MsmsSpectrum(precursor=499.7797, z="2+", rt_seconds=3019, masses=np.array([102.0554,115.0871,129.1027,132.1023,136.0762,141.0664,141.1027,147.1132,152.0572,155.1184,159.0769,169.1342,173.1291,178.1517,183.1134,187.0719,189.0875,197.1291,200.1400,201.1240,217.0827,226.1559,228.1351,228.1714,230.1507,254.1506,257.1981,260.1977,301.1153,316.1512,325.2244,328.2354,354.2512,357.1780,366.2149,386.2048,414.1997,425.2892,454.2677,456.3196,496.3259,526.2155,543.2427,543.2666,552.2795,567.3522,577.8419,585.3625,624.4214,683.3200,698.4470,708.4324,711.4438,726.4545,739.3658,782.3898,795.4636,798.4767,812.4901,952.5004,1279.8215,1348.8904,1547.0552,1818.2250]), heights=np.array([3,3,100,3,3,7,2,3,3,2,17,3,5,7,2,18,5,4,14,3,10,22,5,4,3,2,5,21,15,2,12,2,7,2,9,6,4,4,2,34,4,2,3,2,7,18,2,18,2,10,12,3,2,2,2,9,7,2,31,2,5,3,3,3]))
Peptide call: GENIEPVKI (99%)
Modifications: none
Molecular formula: C44H75N11O15
Intensity explained: 43%
Backbone bonds with an ion: 6 of 8
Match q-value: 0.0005
Protein's organism: Homo sapiens
Measured neutral mass: 997.545 Da
What each peak is: 132.1023 y1, 260.1977 y2, 456.3196 y4, 585.3625 y5, 698.4470 y6, 812.4901 y7, 187.0719 b2, 301.1153 b3, 414.1997 b4, 543.2427 b5, 739.3658 b7, 567.3522 y5-H2O, 795.4636 y7-NH3, 526.2155 b5-NH3, 159.0769 a2, 386.2048 a4, 325.2244 internal PVK, 357.1780 internal ENI, 454.2677 internal EPVK, 102.0554 immonium E

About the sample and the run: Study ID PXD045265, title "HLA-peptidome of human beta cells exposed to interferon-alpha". Source organism: Homo sapiens. The sample: strain: ECN90 beta-cell line; material: pancreatic beta cells; treatment: interferon-alpha; fraction: odd HPLC fractions pool. Undigested sample; no protease applied. Which instrument? Q Exactive HF.